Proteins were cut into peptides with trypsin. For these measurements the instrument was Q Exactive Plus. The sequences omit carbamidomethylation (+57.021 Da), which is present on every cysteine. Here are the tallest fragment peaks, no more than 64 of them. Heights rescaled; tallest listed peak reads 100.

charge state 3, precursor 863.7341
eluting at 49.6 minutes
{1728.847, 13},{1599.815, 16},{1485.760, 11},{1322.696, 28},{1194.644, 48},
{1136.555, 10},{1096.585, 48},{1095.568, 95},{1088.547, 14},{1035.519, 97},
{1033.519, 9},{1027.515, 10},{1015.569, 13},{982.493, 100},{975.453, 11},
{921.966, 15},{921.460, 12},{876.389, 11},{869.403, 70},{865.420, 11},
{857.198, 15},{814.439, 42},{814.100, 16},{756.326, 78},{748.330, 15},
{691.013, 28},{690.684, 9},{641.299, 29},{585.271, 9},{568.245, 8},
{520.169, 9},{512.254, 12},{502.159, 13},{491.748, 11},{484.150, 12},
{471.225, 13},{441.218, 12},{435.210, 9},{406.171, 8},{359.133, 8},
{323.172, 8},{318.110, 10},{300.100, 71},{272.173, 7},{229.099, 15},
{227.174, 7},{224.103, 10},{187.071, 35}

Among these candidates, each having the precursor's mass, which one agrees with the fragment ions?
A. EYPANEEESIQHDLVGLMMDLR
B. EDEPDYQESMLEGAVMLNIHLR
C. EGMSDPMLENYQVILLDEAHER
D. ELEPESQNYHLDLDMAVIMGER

C, that is, EGMSDPMLENYQVILLDEAHER. b and y ions matched to peaks: 0 for A, 0 for B, 20 for C and 0 for D.

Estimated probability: 0.99
Marked peaks:
mz,ion
187.071,b2
227.174,int. IL
229.099,int. PM
300.100,b3-18
318.110,b3
406.171,int. NYQ
435.210,y7^2
441.218,y3
471.225,int. PMLE
491.748,y8^2
502.159,b5-18
512.254,y4
520.169,b5
585.271,int. PMLEN
641.299,y5
748.330,int. PMLENY
756.326,y6
869.403,y7
921.460,y15^2
921.966,y15^2 isotope
982.493,y8
1035.519,y17^2
1095.568,y9
1136.555,y19^2
1194.644,y10
1322.696,y11
1485.760,y12
1599.815,y13
1728.847,y14